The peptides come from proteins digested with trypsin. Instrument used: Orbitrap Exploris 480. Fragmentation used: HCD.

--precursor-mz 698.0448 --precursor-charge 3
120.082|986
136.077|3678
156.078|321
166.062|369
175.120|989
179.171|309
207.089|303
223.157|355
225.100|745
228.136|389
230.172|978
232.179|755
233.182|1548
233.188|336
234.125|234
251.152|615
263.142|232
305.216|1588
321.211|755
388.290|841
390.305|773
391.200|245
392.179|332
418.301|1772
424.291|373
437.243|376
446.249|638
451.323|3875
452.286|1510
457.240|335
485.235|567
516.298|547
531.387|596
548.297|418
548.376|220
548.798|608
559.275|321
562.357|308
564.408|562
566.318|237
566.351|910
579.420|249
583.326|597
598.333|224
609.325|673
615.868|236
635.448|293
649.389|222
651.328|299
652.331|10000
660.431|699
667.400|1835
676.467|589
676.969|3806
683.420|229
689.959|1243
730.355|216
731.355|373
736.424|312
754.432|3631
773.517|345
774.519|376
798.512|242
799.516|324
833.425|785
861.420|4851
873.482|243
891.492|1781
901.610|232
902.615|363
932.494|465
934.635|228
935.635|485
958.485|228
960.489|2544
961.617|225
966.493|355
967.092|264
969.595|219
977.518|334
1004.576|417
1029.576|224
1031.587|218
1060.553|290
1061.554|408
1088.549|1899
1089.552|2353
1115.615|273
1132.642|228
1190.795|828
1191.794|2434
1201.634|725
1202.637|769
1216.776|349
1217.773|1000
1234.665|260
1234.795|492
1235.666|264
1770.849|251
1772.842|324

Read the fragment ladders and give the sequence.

The precursor m/z of 698.0448 at charge 3+ translates to a neutral mass of 2091.113 Da.

y series, reading in from the C-terminus, initial value water plus a proton (19.018):
y1 451.323: +432.305 = K(+304.21)
y2 566.351: +115.028 = D
y3 667.400: +101.049 = T
y4 754.432: +87.032 = S
y5 891.492: +137.060 = H
y6 1004.576: +113.084 = L/I
y7 1132.642: +128.066 = Q
The whole peptide (MH+) lies 959.48 above the last y ion, matching residues not identified by this step

In the b series, reading runs from the N-terminus and begins at a proton (1.007):
b1 452.286: +451.279 = F with the terminal +304.21
b2 583.326: +131.040 = M
b4 861.420: +278.094 = a gap that could be D + Y, or F + M, or M + M(+15.99)
b5 960.489: +99.069 = V
b6 1088.549: +128.060 = Q
b7 1201.634: +113.085 = L/I

These singly charged ions give only part of the sequence: [+304.2071]-FM[gap 278.094]VQLHSTDK[+304.2071]. Mass does not tell L from I, so L stands for either.

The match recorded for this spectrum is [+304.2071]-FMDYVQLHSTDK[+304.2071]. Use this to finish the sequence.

278.094 = DY (calculated 278.090)
Its calculated mass is 2091.096 Da, and the precursor gives 2091.113.

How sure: 0.99
Annotated peaks:
120.08 imm F
136.08 imm Y
305.22 cleaved tag
391.20 internal YVQ
424.29 a1+
437.24 y5-H2O++
446.25 y5++
451.32 y1+
452.29 b1+
566.35 y2+
583.33 b2+
649.39 y3-H2O+
667.40 y3+
736.42 y4-H2O+
754.43 y4+
833.43 a4+
861.42 b4+
873.48 y5-H2O+
891.49 y5+
932.49 a5+
960.49 b5+
1004.58 y6+
1060.55 a6+
1088.55 b6+
1089.55 b6+ iso1
1115.62 y7-NH3+
1132.64 y7+
1201.63 b7+
1202.64 b7+ iso1